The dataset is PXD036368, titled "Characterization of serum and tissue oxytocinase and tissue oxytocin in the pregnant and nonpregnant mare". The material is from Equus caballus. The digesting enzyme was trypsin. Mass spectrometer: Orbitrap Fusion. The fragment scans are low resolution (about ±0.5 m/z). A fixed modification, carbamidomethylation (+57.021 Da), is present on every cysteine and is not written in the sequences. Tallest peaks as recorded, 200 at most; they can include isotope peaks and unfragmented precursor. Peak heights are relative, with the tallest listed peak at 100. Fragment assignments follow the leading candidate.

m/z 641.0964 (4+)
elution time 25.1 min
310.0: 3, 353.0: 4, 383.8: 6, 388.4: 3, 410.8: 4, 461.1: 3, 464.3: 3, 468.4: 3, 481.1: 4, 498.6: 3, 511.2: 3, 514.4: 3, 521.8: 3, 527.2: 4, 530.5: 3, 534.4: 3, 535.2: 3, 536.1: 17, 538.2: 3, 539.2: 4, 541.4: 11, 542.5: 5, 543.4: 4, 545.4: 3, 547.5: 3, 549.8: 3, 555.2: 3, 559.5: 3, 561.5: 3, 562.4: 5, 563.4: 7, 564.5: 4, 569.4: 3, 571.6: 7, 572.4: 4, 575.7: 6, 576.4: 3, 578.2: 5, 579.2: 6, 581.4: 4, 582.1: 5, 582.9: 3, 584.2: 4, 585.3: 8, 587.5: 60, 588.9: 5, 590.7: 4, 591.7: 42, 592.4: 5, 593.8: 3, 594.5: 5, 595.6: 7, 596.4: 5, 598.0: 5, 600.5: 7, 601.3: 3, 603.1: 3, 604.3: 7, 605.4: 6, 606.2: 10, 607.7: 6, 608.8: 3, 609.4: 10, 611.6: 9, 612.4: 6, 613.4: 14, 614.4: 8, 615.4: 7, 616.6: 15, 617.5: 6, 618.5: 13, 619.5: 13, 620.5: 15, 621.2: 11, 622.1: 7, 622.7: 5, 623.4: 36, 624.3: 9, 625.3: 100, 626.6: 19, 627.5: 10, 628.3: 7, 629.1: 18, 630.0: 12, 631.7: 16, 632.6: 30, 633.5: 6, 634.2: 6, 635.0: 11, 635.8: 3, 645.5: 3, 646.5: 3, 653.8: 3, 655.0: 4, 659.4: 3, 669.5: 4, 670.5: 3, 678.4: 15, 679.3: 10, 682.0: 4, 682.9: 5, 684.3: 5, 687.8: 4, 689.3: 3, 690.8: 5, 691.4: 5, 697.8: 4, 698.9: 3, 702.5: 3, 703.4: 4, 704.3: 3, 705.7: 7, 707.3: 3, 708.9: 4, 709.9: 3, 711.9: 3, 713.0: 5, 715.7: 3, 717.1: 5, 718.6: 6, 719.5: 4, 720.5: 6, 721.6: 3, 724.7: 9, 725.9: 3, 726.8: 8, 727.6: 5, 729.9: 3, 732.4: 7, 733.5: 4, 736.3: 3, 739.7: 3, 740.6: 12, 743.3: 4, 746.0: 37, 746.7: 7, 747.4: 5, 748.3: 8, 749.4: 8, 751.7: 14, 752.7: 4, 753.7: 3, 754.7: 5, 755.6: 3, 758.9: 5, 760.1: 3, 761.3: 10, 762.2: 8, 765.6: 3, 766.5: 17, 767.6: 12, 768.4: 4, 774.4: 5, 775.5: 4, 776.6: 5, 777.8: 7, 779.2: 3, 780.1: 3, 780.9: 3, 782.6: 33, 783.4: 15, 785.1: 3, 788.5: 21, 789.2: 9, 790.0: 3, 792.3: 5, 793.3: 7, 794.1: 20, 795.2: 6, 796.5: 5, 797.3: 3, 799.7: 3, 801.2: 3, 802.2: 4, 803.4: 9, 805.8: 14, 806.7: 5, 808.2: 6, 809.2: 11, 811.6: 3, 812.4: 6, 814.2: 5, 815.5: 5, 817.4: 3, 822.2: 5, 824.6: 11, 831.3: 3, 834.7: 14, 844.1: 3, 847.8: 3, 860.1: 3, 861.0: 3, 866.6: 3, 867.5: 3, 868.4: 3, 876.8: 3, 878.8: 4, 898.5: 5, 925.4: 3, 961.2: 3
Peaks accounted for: y20^3 = 746.0 | b6-H2O = 623.4 | y6 = 766.5 | y12^2 = 678.4 | b15^2 or b22^3 = 805.8 | b21^3 or y13^2 = 751.7 | b16^2 = 834.7 | y11^2 = 635.0 | b6-H2O 13C = 624.3 | y6-NH3 = 749.4
Proposed peptide: VVQGKEPAHLM[Oxidation]SLFGGKPM[Oxidation]IVYK - confident, 99%
Modifications: oxidation on M11 and oxidation on M19
Formula: C117H189N29O31S2
Mass error: +0.7 ppm
Protein's organism: Equus caballus
Order taken from the database: V1-Q3, G4-M11, L13-G16, P18-K23